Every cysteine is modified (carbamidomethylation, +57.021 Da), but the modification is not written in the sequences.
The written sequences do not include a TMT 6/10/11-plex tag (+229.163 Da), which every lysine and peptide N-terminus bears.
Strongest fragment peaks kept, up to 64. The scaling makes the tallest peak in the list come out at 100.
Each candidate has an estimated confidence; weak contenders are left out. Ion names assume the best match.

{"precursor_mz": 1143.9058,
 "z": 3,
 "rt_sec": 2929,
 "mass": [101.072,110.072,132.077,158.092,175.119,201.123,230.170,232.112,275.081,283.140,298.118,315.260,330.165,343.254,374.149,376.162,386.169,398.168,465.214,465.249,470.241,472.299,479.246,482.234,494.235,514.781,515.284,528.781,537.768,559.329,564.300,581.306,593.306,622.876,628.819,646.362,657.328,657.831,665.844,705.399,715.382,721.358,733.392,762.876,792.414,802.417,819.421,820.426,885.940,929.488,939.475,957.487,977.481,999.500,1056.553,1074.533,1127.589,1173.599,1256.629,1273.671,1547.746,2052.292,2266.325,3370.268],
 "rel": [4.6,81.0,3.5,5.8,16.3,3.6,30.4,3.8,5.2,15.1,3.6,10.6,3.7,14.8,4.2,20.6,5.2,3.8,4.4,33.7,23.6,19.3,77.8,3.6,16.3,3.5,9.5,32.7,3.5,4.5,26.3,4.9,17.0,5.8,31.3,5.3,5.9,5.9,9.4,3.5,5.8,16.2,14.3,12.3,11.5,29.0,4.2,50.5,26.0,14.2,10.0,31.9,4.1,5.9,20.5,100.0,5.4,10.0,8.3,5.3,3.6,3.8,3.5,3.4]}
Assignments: 175.119 y1 +R | 494.235 y3 +TW(diox) | 593.306 y4 +V | 721.358 y5 +Q | 977.481 y8 +GQA | 1074.533 y9 +P | 537.768 y9 2+ | 1173.599 y10 +V | 343.254 b1 +I | 472.299 b2 +E | 559.329 b3 +S | 646.362 b4 +S | 733.392 b5 +S | 820.426 b6 +S | 957.487 b7 +H | 479.246 b7 2+ | 1056.553 b8 +V | 528.781 b8 2+ | 1127.589 b9 +A | 564.300 b9 2+ | 1256.629 b10 +E | 628.819 b10 2+ | 657.328 b11 2+ +G | 885.940 b15 2+ | 999.500 b17 2+ +LN | 158.092 y1-NH3 | 376.162 y2-NH3 | 715.382 b5-H2O | 802.417 b6-H2O | 939.475 b7-H2O | 470.241 b7-H2O 2+ | 762.876 b13-H2O 2+ | 819.421 b14-H2O 2+ | 315.260 a1 | 705.399 a5 | 929.488 a7 | 201.123 internal VT | 275.081 internal NC | 283.140 internal PGQ | 330.165 internal TLD | 374.149 internal NCV | 386.169 internal AEGQ | 482.234 internal PGQAQ | 581.306 internal PGQAQV | 101.072 Imm-Q | 110.072 Imm-H | 230.170 intact tag | 657.831 b11 2+ M+1
Possible identities:
1. IESSSSHVAEGQTLDLNCVVPGQAQVTW(diox)R (probable, 90%)
Modified residues: dioxidation on W28; Formula: C142[13C]4H234N41[15N]O51S; Monoisotopic mass: 3428.6833 Da; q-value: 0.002; Residues the ladder does not order: Q12-D15, L16-N17, C18-V19, G22-A24, T27-W28

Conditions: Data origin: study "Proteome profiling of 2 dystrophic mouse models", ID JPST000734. The biological source of the sample is Mus musculus. Recorded for this sample: strain: C57BL/6 background; material: tibialis anterior muscle; health: mixed: healthy and Duchenne muscular dystrophy models; time: 80 weeks of age; multiplexed genotypes: wild type, mdx, mdx52 (3 mice each); fraction: IEF fraction 51. Enzyme: trypsin. Fragmentation was carried out by HCD, with Q Exactive as the instrument.